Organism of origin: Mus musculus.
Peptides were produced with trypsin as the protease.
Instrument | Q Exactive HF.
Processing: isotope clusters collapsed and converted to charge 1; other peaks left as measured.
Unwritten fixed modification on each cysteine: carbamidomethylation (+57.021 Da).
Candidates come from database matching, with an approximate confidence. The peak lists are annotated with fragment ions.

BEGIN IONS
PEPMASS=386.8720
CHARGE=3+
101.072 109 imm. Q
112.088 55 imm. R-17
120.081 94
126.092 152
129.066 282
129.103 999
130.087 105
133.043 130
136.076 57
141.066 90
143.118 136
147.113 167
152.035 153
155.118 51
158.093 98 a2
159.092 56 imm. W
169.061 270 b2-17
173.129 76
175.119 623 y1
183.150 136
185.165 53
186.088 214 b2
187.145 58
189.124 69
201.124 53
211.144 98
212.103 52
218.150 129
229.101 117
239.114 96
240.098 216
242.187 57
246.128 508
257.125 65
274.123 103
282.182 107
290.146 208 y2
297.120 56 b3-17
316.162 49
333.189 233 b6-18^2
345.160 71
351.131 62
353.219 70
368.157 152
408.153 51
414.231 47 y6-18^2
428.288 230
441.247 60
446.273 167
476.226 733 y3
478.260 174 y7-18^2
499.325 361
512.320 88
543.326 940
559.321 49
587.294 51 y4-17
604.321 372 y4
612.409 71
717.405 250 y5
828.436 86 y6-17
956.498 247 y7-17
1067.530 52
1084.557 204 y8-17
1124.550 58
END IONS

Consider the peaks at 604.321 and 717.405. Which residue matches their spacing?
A difference of 113.084 is observed; it matches leucine or isoleucine (L/I), residue mass 113.084.

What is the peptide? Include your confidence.
- GQQQLKWDR (99%)